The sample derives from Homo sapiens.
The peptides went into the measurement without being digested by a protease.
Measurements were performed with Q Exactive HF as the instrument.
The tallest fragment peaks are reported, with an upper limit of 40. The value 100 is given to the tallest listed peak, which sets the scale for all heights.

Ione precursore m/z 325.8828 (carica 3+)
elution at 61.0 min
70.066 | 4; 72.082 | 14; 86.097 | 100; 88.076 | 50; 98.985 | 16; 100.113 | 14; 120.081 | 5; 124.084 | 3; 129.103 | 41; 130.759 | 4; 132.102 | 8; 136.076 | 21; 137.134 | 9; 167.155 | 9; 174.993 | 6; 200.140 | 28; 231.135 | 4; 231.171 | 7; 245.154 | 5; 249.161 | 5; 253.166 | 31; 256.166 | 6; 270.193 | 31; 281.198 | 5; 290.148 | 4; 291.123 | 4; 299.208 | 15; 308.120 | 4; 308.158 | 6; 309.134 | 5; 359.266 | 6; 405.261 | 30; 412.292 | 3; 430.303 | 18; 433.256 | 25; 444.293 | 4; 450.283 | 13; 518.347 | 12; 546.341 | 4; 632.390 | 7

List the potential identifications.
1. LRYIAKVL, probability 0.99

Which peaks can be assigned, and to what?
72.082: V immonium
86.097: L/I immonium
132.102: y1
136.076: Y immonium
200.140: int(AK)
231.171: y2
253.166: b2-NH3
270.193: b2
299.208: int(AKV)
359.266: y3
405.261: a3
412.292: y4-H2O
430.303: y4
433.256: b3
518.347: a4
546.341: b4

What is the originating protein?
Ras GTPase-activating-like protein IQGAP2 (IQGAP2, Q13576), residues 1073 to 1080.

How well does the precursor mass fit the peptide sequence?
Calc. m/z 325.8832, error -1.1 ppm.

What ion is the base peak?
m/z 86.097 is L/I immonium: the immonium ion of leucine or isoleucine.

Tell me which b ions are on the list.
b2, b3 and b4.